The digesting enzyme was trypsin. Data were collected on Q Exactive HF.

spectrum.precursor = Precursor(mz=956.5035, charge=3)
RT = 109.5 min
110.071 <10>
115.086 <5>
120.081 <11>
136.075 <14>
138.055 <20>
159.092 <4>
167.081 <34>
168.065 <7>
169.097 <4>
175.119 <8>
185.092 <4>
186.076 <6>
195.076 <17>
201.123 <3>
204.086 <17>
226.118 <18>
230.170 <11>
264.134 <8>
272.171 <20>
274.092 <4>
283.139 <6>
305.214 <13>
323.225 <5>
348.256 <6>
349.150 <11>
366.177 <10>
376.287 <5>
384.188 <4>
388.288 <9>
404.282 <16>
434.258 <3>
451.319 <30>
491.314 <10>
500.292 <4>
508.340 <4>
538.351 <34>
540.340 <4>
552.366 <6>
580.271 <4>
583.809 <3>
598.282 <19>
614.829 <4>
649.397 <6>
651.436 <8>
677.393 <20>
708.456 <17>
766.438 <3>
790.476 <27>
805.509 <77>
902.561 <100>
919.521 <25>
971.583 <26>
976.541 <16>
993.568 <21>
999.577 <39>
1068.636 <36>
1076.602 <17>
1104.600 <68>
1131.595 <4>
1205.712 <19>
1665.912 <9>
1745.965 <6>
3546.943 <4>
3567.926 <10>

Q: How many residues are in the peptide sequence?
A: 21 residues.

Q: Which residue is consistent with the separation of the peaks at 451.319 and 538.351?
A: gap=87.032; residue=serine (S); residue mass=87.032

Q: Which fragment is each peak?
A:
ion	m/z
immonium W	159.092
internal-TV	201.123
internal-QP	226.118
internal-GQP	283.139
cleaved tag	305.214
a1	376.287
internal-PQGT	384.188
b1	404.282
y1	451.319
b2	491.314
y2	538.351
y8^2	583.809
internal-PQGTVD	598.282
a3	649.397
y3	651.436
b3	677.393
y4	708.456
b4	790.476
y5	805.509
y6	902.561
b5	919.521
y7-98	971.583
b6	976.541
y8-98	1068.636
a7	1076.602
b7	1104.600
y14-98	1665.912

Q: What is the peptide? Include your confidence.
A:
1. [TMTpro]-VSWLEGQPQGTVDPS[Phospho]PPGLSK[TMTpro] (confidence 0.99)

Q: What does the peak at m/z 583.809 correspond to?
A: That's y8^2 at m/z 583.809, in other words the last 8 residues (PSPPGLSK), charge 2+.

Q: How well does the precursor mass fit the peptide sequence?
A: The expected m/z is 956.4994, making the error +4.3 ppm.